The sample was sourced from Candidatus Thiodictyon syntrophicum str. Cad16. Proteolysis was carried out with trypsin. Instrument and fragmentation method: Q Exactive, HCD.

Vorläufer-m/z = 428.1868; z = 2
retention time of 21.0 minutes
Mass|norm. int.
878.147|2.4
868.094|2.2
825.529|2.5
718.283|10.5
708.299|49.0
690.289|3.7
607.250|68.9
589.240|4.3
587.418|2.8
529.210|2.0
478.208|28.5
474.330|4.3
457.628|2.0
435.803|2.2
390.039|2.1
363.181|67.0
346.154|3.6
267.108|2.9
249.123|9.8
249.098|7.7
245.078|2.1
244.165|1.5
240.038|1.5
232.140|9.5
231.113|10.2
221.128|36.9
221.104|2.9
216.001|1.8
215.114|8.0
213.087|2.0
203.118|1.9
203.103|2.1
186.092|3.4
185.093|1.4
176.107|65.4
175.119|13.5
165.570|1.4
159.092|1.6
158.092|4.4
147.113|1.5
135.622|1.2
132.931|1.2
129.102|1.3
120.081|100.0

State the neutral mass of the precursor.
854.359 Da; that is (m/z − 1.00728) times 2.

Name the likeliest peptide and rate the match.
FTEDMGR
Conf.: 99%
Other candidates: none

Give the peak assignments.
[(120.08, "imm F"), (158.09, "y_1-NH3"), (175.12, "y_1"), (215.11, "y_2-NH3"), (221.13, "a_2"), (231.11, "b_2-H2O"), (232.14, "y_2"), (245.08, "int. ED"), (249.12, "b_2"), (346.15, "y_3-NH3"), (363.18, "y_3"), (478.21, "y_4"), (589.24, "y_5-H2O"), (607.25, "y_5"), (690.29, "y_6-H2O"), (708.30, "y_6")]

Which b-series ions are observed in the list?
b2.

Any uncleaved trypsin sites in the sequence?
No site was missed.